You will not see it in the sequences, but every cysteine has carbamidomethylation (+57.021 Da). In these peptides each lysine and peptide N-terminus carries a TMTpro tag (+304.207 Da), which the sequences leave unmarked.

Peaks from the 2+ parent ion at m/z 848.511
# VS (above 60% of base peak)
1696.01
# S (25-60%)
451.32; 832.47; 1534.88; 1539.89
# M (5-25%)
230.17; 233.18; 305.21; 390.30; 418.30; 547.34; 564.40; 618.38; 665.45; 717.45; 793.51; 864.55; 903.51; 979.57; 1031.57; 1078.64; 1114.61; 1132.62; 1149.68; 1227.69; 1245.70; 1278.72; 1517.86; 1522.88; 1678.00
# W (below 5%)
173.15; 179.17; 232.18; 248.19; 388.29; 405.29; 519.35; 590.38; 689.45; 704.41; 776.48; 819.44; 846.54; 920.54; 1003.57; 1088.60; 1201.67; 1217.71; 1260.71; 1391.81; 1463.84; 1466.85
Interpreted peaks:
- y1, 451.32
- y2, 564.40
- y3, 665.45
- y4, 793.51
- y5, 864.55
- y6, 979.57
- y7, 1078.64
- y8, 1149.68
- y9, 1278.72
- b1, 418.30
- b2, 547.34
- b3, 618.38
- b4, 717.45
- b5, 832.47
- b6, 903.51
- b7, 1031.57
- b8, 1132.62
- b9, 1245.70
- y4-NH3, 776.48
- y5-H2O, 846.54
- y9-H2O, 1260.71
- b8-H2O, 1114.61
- b9-H2O, 1227.69
- a1, 390.30
- a2, 519.35
- a3, 590.38
- a4, 689.45
- a7, 1003.57
- a9, 1217.71
- p, 1696.01
- whole tag, 305.21
Potential peptides: {"IEAVDAQTIK": "very high"}
Modifications: only the fixed ones
Elemental formula: C63[13C]14H132N14[15N]4O23
Share of listed intensity explained: 74%
Backbone bonds with an ion: 9 of 9
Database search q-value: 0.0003
Protein match: Mitochondrial-processing peptidase subunit beta (PMPCB, A0A9F2KVJ5)
Organism: Python bivittatus
Neutral mass: 1695.007 Da

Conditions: This sample is of Python bivittatus origin. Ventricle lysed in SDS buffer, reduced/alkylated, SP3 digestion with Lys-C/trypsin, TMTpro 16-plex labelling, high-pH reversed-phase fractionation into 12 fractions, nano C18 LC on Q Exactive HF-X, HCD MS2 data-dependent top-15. Enzymatic digestion was performed using trypsin. Acquisition instrument: Q Exactive HF-X. Processing: isotope clusters collapsed and converted to charge 1; other peaks left as measured.